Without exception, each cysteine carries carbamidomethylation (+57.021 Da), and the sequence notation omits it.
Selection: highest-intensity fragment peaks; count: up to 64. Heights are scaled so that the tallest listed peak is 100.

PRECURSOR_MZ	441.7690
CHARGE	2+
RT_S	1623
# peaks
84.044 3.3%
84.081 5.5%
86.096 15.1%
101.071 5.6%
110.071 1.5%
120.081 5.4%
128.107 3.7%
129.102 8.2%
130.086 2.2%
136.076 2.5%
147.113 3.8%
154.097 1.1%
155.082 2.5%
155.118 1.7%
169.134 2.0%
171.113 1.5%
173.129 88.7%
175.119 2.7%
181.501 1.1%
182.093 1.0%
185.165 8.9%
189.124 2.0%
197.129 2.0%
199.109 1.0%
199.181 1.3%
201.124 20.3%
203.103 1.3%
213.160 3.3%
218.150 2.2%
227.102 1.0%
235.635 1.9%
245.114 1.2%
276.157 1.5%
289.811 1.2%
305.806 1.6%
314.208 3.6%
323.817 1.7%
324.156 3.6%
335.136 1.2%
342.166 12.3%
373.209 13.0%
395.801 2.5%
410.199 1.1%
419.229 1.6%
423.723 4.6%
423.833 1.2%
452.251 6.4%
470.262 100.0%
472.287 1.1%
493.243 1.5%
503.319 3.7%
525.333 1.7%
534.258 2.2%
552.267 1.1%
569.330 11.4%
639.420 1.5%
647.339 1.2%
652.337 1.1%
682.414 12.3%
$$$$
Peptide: TVIVPPEK (confident, 99%)
Mods: none; Molecular formula: C41H71N9O12; Precursor error: +1.4 ppm; Matched intensity: 79%; Bond coverage: 6 of 7; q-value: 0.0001; Precursor neutral mass: 881.523 Da; Order not fixed by the main ion series: T1-V2
Fragment ions:
imm E-H2O	84.04
imm K-NH3	84.08
imm L/I	86.10
y1-H2O	129.10
y1-NH3	130.09
y1	147.11
int(VP-CO)	169.13
a2	173.13
int(VI-CO)	185.17
int(VP)	197.13
int(PE-CO)	199.11
b2	201.12
int(VI)	213.16
int(PE)	227.10
y4^2	235.64
y2	276.16
b3	314.21
int(PPE)	324.16
y3	373.21
y4-H2O	452.25
y4	470.26
y5	569.33
y6	682.41

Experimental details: Sample from Lathyrus oleraceus. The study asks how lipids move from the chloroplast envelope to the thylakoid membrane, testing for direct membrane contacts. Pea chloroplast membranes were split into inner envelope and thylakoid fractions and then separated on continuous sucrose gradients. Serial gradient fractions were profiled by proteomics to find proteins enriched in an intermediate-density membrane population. Sample conditions: material: chloroplast membrane fraction; extract: sucrose gradient membrane fraction, in-gel tryptic digest. The protein sample was treated with trypsin for digestion. For these measurements the instrument was Orbitrap Eclipse.